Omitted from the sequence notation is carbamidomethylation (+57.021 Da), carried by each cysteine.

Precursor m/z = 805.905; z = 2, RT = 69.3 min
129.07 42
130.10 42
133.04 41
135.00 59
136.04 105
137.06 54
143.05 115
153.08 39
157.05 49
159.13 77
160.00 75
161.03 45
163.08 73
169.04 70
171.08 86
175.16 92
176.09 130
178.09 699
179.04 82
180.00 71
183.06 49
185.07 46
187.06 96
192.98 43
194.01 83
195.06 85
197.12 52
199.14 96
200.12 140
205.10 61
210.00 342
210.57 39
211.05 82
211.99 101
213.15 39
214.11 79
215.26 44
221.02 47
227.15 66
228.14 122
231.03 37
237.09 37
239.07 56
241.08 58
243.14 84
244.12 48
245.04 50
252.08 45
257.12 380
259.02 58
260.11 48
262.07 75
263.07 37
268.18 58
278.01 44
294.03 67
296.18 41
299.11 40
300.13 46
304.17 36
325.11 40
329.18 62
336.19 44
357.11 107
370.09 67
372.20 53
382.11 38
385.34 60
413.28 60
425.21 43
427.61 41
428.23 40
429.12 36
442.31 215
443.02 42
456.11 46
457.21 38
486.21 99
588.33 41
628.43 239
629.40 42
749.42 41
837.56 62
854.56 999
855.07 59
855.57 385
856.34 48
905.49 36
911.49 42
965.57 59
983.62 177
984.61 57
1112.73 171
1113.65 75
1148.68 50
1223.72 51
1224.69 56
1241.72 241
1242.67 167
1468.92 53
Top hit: [Carbamyl]-VGGLEEEPESVGPLR
Chance of being right: 0.90
Modified residues: carbamylation on the N-terminus | Calculated monoisotopic mass: 1609.7948 Da | Explained intensity: 36% | Backbone bonds with an ion: 10 of 14 | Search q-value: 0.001
Ion assignments: y1 at 175.16, y3 at 385.34, y4 at 442.31, y8 at 854.56, y9 at 983.62, y10 at 1112.73, y11 at 1241.72, y14 at 1468.92, b1 at 143.05, b2 at 200.12, b3 at 257.12, y11-18 at 1223.72, y11-17 at 1224.69, b3-18 at 239.07, y6 or b6 at 628.43, y9 iso1 at 984.61, y10 iso1 at 1113.65, y11 iso1 at 1242.67

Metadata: Protein digestion was performed with trypsin. The fragmentation method was HCD. Fragment m/z values are accurate only to about 0.5.